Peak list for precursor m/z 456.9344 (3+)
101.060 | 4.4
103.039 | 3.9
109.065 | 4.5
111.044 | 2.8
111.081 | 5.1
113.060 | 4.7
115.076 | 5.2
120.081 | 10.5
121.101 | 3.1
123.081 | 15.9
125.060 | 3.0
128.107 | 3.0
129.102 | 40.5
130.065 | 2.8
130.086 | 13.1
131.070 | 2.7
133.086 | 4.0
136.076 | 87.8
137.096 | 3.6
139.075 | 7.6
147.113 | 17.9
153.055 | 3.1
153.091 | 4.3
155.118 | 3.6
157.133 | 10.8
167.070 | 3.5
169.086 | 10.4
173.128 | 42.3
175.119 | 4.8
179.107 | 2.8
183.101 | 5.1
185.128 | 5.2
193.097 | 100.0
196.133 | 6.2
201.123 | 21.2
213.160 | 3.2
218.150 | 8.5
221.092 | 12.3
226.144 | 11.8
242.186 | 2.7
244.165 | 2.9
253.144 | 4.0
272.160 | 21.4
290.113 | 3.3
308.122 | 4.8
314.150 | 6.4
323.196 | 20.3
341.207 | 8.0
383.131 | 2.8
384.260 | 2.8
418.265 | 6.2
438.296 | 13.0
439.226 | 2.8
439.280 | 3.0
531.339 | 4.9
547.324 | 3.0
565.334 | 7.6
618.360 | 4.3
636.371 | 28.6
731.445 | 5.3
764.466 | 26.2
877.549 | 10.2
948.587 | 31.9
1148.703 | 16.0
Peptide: GYSIALKAFSLAK
Conf.: confident
Mods: none
Molecular formula: C65H105N15O17
Calculated mass: 1367.7813 Da
Backbone bonds with an ion: 10 of 12
From protein: Large ribosomal subunit protein bL32c (rpl32, Q3C1N8)
Neutral mass: 1367.781 Da
Order taken from the database: G1-Y2, S10-L11
Fragment matches:
101.060 | 4.4 [?]
103.039 | 3.9 [?]
109.065 | 4.5 [?]
111.044 | 2.8 [?]
111.081 | 5.1 [?]
113.060 | 4.7 [?]
115.076 | 5.2 [?]
120.081 | 10.5 [imm(F)]
121.101 | 3.1 [?]
123.081 | 15.9 [?]
125.060 | 3.0 [?]
128.107 | 3.0 [?]
129.102 | 40.5 [y1-H2O]
130.065 | 2.8 [?]
130.086 | 13.1 [y1-NH3]
131.070 | 2.7 [?]
133.086 | 4.0 [?]
136.076 | 87.8 [imm(Y)]
137.096 | 3.6 [?]
139.075 | 7.6 [?]
147.113 | 17.9 [y1]
153.055 | 3.1 [?]
153.091 | 4.3 [?]
155.118 | 3.6 [?]
157.133 | 10.8 [int. IA-CO]
167.070 | 3.5 [?]
169.086 | 10.4 [?]
173.128 | 42.3 [?]
175.119 | 4.8 [?]
179.107 | 2.8 [?]
183.101 | 5.1 [?]
185.128 | 5.2 [int. IA]
193.097 | 100.0 [a2]
196.133 | 6.2 [?]
201.123 | 21.2 [y2-NH3]
213.160 | 3.2 [?]
218.150 | 8.5 [y2]
221.092 | 12.3 [b2]
226.144 | 11.8 [?]
242.186 | 2.7 [int. LK]
244.165 | 2.9 [?]
253.144 | 4.0 [?]
272.160 | 21.4 [int. SIA]
290.113 | 3.3 [b3-H2O]
308.122 | 4.8 [b3]
314.150 | 6.4 [?]
323.196 | 20.3 [?]
341.207 | 8.0 [?]
383.131 | 2.8 [?]
384.260 | 2.8 [int. ALKA]
418.265 | 6.2 [y4]
438.296 | 13.0 [?]
439.226 | 2.8 [?]
439.280 | 3.0 [y8(2+)]
531.339 | 4.9 [y10(2+)]
547.324 | 3.0 [y5-H2O]
565.334 | 7.6 [y5]
618.360 | 4.3 [y6-H2O]
636.371 | 28.6 [y6]
731.445 | 5.3 [?]
764.466 | 26.2 [y7]
877.549 | 10.2 [y8]
948.587 | 31.9 [y9]
1148.703 | 16.0 [y11]

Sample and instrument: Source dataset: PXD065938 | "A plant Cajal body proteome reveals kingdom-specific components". Taxon: Nicotiana benthamiana. The study isolates plant Cajal bodies from Nicotiana benthamiana leaves by fluorescence-activated nuclei and particle sorting of coilin-GFP-labelled particles and profiles them by label-free proteomics against nuclear input and negative-control samples. TurboID proximity labelling with Cajal body proteins as baits, against free TurboID, complements the isolated proteome. The deposited runs are search-engine peak list partitions, each pooling spectra from all samples of one experiment. Sample details: material: leaf; extract: streptavidin-enriched biotinylated proteins; treatment: biotin labelling; method: Q Exactive HF, top7; pooled peak list. Digestion was done with trypsin. These are deconvoluted peaks, so an ion of higher charge, the precursor included, can appear at its 1+ m/z.